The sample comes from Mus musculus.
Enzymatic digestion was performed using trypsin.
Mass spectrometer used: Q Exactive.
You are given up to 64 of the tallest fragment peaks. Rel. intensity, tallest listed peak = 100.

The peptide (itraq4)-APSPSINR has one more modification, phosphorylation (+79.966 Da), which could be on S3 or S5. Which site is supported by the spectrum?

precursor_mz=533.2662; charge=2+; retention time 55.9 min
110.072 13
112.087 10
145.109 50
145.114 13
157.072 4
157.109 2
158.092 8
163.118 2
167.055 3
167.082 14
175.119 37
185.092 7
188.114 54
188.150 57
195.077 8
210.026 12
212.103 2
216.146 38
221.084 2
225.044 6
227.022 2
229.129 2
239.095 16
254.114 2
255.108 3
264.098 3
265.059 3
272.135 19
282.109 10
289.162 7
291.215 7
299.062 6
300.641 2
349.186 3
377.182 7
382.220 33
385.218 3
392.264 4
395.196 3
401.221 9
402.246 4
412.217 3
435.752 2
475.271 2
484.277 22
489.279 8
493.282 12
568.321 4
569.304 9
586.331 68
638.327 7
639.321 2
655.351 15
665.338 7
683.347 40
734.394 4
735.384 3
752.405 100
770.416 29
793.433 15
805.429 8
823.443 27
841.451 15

The peptide is (itraq4)-APS(ph)PSINR, with the modification on S3. Evidence: y4 at 489.279 and y5 at 586.331. Fits S3. Does not fit S5.

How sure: secure
Matched peaks: {"112.087": "imm(R-NH3)", "145.109": "cleaved tag", "157.109": "y1-H2O", "158.092": "y1-NH3", "167.082": "int. PS-H2O", "175.119": "y1", "185.092": "int. PS", "188.150": "a1", "216.146": "b1", "265.059": "int. PS(ph)", "272.135": "y2-NH3", "289.162": "y2", "382.220": "b3-H3PO4", "385.218": "y3-NH3", "402.246": "y3", "412.217": "int. PSIN", "484.277": "precursor-H3PO4^2+", "489.279": "y4", "568.321": "y5-H2O", "569.304": "y5-NH3", "586.331": "y5", "655.351": "y6-H3PO4", "752.405": "y7-H3PO4", "793.433": "b7-H3PO4"}